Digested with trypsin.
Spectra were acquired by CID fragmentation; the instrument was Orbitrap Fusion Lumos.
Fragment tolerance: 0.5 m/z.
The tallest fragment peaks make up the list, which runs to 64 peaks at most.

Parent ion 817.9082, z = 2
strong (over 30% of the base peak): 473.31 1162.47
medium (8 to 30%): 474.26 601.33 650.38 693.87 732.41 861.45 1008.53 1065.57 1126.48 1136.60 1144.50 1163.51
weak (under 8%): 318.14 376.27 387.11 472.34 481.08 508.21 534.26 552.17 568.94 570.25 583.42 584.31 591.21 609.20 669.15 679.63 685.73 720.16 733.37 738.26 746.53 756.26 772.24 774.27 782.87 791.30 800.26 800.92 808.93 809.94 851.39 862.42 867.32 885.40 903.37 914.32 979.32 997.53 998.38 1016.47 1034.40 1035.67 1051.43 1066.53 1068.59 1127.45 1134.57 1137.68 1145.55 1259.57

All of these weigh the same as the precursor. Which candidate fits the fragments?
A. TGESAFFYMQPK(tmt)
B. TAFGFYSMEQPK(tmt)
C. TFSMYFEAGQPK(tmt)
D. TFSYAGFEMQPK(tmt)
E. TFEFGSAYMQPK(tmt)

Pick D, TFSYAGFEMQPK(tmt).

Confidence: very strong, 99%
Ions assigned: 318.14: b3-H2O | 376.27: y1 | 473.31: y2 | 474.26: y2 M+1 | 552.17: b5-H2O | 570.25: b5 | 583.42: y3-H2O | 584.31: y3-NH3 | 601.33: y3 | 609.20: b6-H2O | 650.38: y9++ | 693.87: y10++ | 732.41: y4 | 733.37: y4 M+1 | 756.26: b7-H2O | 774.27: b7 | 808.93: precursor-H2O++ | 861.45: y5 | 862.42: y5 M+1 | 885.40: b8-H2O | 903.37: b8 | 1008.53: y6 | 1016.47: b9-H2O | 1034.40: b9 | 1065.57: y7 | 1066.53: y7 M+1 | 1136.60: y8 | 1137.68: y8 M+1 | 1144.50: b10-H2O | 1162.47: b10 | 1163.51: b10 M+1 | 1259.57: b11